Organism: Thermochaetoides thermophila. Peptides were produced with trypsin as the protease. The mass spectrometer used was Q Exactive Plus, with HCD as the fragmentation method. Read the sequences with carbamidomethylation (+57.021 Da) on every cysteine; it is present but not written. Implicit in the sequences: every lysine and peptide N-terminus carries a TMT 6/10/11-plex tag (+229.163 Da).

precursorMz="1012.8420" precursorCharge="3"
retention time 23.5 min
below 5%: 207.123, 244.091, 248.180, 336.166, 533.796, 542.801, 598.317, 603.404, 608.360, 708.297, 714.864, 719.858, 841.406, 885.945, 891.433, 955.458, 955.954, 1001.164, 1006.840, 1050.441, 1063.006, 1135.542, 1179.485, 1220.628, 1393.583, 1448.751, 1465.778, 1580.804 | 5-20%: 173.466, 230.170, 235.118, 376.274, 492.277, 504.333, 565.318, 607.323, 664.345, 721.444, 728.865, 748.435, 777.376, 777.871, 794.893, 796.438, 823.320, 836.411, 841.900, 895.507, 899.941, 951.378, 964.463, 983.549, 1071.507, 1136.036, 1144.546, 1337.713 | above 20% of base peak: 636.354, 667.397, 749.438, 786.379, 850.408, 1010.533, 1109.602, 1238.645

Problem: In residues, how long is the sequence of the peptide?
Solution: 22 residues.

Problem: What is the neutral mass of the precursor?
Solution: The m/z less the proton mass (1.00728), all multiplied by 3, is 3035.504 Da.

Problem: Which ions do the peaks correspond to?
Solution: b5 (749.44) | b4 (636.35) | b13 2+ (850.41) | y6 (1010.53) | b12 2+ (786.38) | y8 (1238.65) | y3 (667.40) | y7 (1109.60) | y4 (796.44) | y1 (376.27) | y5 (895.51) | b15 2+ (964.46) | b14 2+ (899.94) | y9 (1337.71) | tag ion (230.17) | y2 (504.33) | int(PH) (235.12) | b11 2+ (728.87) | a5 (721.44) | b7 (983.55) | b17 2+ (1071.51) | b3 (565.32) | b10 2+ (664.35) | b13-NH3 2+ (841.90) | y17 2+ (1144.55) | b9 2+ (607.32) | b12-NH3 2+ (777.87) | b7 2+ (492.28) | y17-NH3 2+ (1136.04) | b12-H2O 2+ (777.38) | b8 2+ (542.80) | b15-NH3 2+ (955.95) | b17-NH3 2+ (1063.01) | y10 (1465.78) | b9-H2O 2+ (598.32) | p-H2O 3+ (1006.84) | y10-NH3 (1448.75) | y8-H2O (1220.63) | b13-H2O 2+ (841.41) | int(PH-CO) (207.12) | b8-H2O 2+ (533.80) | int(PHTENE) (708.30) | b14-NH3 2+ (891.43) | y11 (1580.80) | b11-H2O 2+ (719.86) | b15-H2O 2+ (955.46) | a4 (608.36) | int(PHT) (336.17) | y17-H2O 2+ (1135.54) | int(EN) (244.09)

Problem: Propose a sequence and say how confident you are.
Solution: STFAIPHTENEDQVEVDVEYQK
Chance of being right: 0.99

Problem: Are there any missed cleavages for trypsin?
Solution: None.

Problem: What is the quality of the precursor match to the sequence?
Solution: Calc. m/z 1012.8449, error -2.9 ppm.

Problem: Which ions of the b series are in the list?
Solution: b3, b4, b5, b7, b8, b9, b10, b11, b12, b13, b14, b15 and b17.

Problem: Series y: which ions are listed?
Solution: y1, y2, y3, y4, y5, y6, y7, y8, y9, y10, y11 and y17.